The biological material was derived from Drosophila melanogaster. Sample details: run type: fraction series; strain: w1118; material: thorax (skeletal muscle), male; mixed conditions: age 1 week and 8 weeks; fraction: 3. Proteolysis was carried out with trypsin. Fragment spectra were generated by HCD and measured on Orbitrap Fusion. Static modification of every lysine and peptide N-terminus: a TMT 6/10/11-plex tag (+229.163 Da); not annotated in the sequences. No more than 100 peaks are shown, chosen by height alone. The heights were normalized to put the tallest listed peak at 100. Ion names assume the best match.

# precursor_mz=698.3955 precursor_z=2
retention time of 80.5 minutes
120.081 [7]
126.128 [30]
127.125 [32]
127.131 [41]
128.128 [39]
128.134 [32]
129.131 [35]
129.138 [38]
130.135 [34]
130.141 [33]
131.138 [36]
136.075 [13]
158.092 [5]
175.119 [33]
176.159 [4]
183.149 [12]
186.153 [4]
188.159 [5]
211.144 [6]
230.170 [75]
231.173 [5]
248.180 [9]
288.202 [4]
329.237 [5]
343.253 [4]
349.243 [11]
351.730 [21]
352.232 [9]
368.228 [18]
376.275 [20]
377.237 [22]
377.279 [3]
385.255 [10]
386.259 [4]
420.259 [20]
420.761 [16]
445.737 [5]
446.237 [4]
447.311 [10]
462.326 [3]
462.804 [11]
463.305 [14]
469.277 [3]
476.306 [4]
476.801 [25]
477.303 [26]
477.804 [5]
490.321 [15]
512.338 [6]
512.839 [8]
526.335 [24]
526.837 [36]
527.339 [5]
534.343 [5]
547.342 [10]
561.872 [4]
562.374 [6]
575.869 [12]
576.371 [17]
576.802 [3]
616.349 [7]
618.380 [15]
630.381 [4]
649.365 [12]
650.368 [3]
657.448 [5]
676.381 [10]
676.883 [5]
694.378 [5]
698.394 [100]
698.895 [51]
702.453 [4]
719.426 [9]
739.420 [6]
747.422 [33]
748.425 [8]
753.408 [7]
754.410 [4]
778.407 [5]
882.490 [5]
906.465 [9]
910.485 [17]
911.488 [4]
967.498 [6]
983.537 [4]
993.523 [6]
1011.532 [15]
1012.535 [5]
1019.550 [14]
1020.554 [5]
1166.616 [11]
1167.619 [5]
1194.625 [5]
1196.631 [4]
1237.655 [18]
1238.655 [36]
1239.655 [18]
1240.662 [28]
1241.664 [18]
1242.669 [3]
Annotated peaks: 175.119 y1 +R, 288.202 y2 +I, 385.255 y3 +P, 649.365 y5 +YT, 778.407 y6 +E, 906.465 y7 +Q, 1019.550 y8 +L, 377.237 b1 +F, 490.321 b2 +L, 618.380 b3 +Q, 747.422 b4 +E, 910.485 b5 +Y, 1011.532 b6 +T, 158.092 y1-NH3, 368.228 y3-NH3, 469.277 y4-NH3, 993.523 b6-H2O, 349.243 a1, 462.326 a2, 719.426 a4, 882.490 a5, 983.537 a6, 698.394 precursor++, 120.081 imm(F), 136.075 imm(Y), 230.170 tag ion, 126.128 tag reporter, 127.125 tag reporter, 127.131 tag reporter, 128.128 tag reporter, 128.134 tag reporter, 129.131 tag reporter, 129.138 tag reporter, 130.135 tag reporter, 130.141 tag reporter, 131.138 tag reporter, 231.173 tag ion iso1, 386.259 y3 iso1, 650.368 y5 iso1, 698.895 precursor++ iso1, 748.425 b4 iso1, 911.488 b5 iso1, 1012.535 b6 iso1, 1020.554 y8 iso1
Sequence: FLQEYTPIR 0.99
Modifications: only the fixed ones | Monoisotopic mass: 1394.7761 Da | Precursor mass error: +0.3 ppm | Matched intensity: 60% | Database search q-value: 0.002 | Protein: Symplekin (Sym, Q8MSU4) | Protein positions: 422-430 | Protein's organism: Drosophila melanogaster